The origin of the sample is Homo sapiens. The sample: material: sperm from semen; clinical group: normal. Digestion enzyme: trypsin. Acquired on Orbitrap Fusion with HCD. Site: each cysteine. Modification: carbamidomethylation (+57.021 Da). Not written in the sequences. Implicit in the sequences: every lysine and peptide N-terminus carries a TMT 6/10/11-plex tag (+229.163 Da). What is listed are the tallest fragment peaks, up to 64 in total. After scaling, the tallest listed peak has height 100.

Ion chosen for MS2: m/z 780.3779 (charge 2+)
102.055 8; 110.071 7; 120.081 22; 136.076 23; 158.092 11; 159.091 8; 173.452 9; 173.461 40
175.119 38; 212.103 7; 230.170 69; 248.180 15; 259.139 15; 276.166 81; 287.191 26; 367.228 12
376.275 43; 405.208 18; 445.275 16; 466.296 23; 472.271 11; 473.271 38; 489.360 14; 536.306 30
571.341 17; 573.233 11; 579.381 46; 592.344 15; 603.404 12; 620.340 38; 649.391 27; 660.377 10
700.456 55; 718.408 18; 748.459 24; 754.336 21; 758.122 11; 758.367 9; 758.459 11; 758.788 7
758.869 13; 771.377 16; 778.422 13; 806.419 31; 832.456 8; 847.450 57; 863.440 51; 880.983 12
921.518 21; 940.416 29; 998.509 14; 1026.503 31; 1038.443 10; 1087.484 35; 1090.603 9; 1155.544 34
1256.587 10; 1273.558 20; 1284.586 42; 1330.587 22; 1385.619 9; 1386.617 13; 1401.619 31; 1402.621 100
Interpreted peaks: 102.055 [immonium E] | 120.081 [immonium F] | 136.076 [immonium Y] | 158.092 [y1-NH3] | 159.091 [immonium W] | 175.119 [y1] | 230.170 [tag ion] | 259.139 [y2-NH3] | 276.166 [y2] | 287.191 [b1] | 405.208 [y3] | 445.275 [a2] | 473.271 [b2] | 592.344 [a3] | 620.340 [b3] | 754.336 [y6] | 771.377 [prec-H2O++] | 778.422 [a4] | 806.419 [b4] | 863.440 [b5] | 940.416 [y7] | 998.509 [a6] | 1026.503 [b6] | 1087.484 [y8] | 1155.544 [b7] | 1256.587 [a8] | 1273.558 [y9] | 1284.586 [b8]
Leading candidate: GWFWGYEETR
Confidence: 99%
Calculated mass: 1558.7408 Da
Mass error: +0.3 ppm
Measured neutral mass: 1558.741 Da
Stretches of unproven order: none